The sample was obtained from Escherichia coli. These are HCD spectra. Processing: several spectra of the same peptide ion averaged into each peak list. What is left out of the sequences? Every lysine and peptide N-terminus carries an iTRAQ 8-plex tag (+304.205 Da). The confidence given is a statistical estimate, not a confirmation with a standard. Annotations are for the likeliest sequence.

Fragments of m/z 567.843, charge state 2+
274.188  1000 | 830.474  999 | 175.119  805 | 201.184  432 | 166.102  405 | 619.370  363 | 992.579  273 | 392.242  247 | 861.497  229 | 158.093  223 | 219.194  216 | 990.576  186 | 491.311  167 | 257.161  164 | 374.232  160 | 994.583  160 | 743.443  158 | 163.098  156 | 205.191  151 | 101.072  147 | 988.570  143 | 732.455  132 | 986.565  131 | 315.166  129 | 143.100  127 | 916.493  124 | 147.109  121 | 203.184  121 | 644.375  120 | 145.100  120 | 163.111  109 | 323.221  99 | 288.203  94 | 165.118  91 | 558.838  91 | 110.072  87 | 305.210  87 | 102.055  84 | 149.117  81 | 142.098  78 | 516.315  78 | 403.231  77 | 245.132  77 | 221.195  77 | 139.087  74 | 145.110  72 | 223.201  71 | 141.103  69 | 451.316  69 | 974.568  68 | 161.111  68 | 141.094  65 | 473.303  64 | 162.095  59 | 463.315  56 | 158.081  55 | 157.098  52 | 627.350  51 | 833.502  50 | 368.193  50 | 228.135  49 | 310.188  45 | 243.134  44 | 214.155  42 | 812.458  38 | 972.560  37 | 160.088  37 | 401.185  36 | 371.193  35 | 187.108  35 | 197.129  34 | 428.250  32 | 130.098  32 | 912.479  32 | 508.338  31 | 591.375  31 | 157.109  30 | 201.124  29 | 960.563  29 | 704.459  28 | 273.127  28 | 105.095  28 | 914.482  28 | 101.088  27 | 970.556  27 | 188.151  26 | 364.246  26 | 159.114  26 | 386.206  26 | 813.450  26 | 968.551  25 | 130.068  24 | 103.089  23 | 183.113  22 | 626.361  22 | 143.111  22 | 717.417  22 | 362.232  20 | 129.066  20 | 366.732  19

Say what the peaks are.
175.119	y1 +R
274.188	y2 +V
403.231	y3 +E
516.315	y4 +I
644.375	y5 +Q
743.443	y6 +V
392.242	b1 +S
491.311	b2 +V
619.370	b3 +Q
732.455	b4 +I
861.497	b5 +E
960.563	b6 +V
157.109	y1-H2O
158.093	y1-NH3
257.161	y2-NH3
386.206	y3-NH3
626.361	y5-H2O
627.350	y5-NH3
473.303	b2-H2O
364.246	a1
463.315	a2
591.375	a3
704.459	a4
833.502	a5
558.838	precursor-H2O 2+
371.193	int. QIE
101.072	imm(Q)
102.055	imm(E)
305.210	whole tag

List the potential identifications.
SVQIEVR
Match probability: 0.99

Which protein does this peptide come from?
Translation initiation factor IF-2 (infB, P0A705), residues 80 to 86.

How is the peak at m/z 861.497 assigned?
m/z 861.497 is b5: the first 5 residues (SVQIE), charge 1+.